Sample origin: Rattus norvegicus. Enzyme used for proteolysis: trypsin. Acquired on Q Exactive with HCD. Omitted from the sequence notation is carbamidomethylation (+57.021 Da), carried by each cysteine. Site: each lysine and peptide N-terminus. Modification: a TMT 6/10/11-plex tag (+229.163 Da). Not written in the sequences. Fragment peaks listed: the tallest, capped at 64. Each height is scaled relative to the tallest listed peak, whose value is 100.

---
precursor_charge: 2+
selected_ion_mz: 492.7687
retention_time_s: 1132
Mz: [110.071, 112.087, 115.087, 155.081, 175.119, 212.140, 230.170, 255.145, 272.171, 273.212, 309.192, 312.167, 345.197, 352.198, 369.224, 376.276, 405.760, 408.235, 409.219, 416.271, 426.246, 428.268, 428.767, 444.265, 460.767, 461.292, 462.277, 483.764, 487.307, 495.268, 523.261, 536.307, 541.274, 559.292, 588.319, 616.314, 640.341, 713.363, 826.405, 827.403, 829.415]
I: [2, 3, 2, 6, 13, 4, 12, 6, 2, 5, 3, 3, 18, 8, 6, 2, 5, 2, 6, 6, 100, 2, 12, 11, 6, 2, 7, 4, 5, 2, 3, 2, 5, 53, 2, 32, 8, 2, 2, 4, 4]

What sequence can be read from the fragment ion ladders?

Precursor: m/z 492.7687; charge: 2+; neutral mass: 983.523 Da.

The y-ion series, read from the C-terminus, with a start of 19.018 (water plus a proton):
y1 175.119: +156.101 = R
y2 272.171: +97.052 = P
y3 369.224: +97.053 = P
y4 426.246: +57.022 = G
y5 541.274: +115.028 = perhaps D
y6 640.341: +99.067 = V
Remainder from the last y ion to MH+: 344.19 = D with the terminal +229.16

We read the b series from the N-terminus, starting from a proton (1.007):
b1 345.197: +344.190 = D with the terminal +229.16
b2 444.265: +99.068 = V
b3 559.292: +115.027 = perhaps D
b4 616.314: +57.022 = G
b5 713.363: +97.049 = P
The gap from the last b ion to the whole peptide (MH+, less water) is 253.16, which corresponds to possibly P + R

Result: DV{115.027}GPPR, incomplete where a mass is shown.

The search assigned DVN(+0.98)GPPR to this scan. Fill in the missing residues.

- N(+0.98): calculated 115.027, observed 115.027
Its calculated mass is 983.524 Da, and the precursor gives 983.523.

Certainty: 99%
Annotation:
ion	m/z
imm R-NH3	112.087
int. GP	155.081
y1	175.119
whole tag	230.170
y2-NH3	255.145
y2	272.171
b1	345.197
y3-NH3	352.198
y3	369.224
y4-H2O	408.235
y4-NH3	409.219
a2	416.271
y4	426.246
b2	444.265
precursor-H2O^2	483.764
y5	541.274
b3	559.292
a4	588.319
b4	616.314
y6	640.341
b5	713.363